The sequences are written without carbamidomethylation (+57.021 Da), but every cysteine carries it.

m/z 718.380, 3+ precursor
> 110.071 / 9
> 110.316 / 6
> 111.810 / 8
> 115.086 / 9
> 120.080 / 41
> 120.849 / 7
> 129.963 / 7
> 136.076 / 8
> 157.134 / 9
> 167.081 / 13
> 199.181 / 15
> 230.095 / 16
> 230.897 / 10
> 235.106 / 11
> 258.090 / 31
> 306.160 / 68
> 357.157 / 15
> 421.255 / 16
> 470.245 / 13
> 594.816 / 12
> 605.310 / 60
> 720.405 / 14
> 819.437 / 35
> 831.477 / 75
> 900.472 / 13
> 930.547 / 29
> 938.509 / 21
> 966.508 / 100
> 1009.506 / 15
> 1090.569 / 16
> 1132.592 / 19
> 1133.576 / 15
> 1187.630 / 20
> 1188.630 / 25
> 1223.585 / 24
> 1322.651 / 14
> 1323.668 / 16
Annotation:
  306.16 y2
  605.31 y5
  831.48 y7
  930.55 y8
  1090.57 y9
  1187.63 y10
  421.26 b4
  819.44 b8
  966.51 b9
  1223.59 b11
  1322.65 b12
  199.18 a2
  938.51 a9
  230.10 int(PC-CO)
  258.09 int(PC)
  357.16 int(PCV)
  470.25 int(PCVL)
  110.07 Imm-H
  120.08 Imm-F
  1188.63 y10 13C
Peptide call: LLGHPTEAFPCVLIALDMR
Reliability: 0.90
PTMs: only the fixed ones
Formula: C97H157N25O26S2
Share of listed intensity explained: 77%
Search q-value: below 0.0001
Protein match: Formin FRM1 (FRM1, S8F5G6)
Position in protein: 879-897
Precursor neutral mass: 2152.118 Da
Order taken from the database: L1-H4, P5-A8, A15-D17, M18-R19

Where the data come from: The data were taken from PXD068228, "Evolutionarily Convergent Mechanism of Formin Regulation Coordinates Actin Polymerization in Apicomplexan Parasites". Taxon: Toxoplasma gondii ME49. Recorded for this sample: strain: ME49; extract: in-gel tryptic digest. The peptides result from digestion with trypsin. MS/MS acquired on Orbitrap Eclipse.